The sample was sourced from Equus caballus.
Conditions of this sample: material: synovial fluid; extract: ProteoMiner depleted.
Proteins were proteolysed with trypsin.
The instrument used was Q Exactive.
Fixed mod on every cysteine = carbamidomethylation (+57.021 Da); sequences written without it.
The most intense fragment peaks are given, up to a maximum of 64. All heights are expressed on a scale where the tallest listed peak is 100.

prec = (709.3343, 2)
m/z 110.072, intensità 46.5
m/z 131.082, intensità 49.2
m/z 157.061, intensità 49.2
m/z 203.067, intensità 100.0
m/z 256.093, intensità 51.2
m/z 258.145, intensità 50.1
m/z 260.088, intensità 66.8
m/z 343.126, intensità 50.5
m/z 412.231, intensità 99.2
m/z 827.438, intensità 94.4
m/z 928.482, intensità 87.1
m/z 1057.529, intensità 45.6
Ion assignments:
ion	m/z
b2+	203.067
y3+	412.231
y7+	827.438
y8+	928.482
b3+	260.088
b4-H2O+	343.126
y2-NH3+	258.145
H immonium	110.072
y9+	1057.529
Proposed peptide: SDGTETSTNLHQK
Confidence: 0.99
Modified residues: none; Source protein: Prolyl endopeptidase (PREP, F6YNM7); Position in protein: 190-202; Taxon: Equus caballus; Precursor neutral mass: 1416.654 Da